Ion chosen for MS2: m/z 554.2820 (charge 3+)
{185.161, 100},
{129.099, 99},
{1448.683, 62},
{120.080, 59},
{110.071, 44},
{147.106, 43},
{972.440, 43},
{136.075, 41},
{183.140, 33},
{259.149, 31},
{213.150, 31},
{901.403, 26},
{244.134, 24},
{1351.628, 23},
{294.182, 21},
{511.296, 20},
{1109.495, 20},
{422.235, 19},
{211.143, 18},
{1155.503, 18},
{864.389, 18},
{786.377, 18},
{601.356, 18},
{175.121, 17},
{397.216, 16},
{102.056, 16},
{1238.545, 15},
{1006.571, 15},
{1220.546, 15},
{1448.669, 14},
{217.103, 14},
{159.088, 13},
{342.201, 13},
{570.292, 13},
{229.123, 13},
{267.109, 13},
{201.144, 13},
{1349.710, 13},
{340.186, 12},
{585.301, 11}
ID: none found
Observed mass: 1659.824 Da

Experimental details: The digest was prepared with trypsin.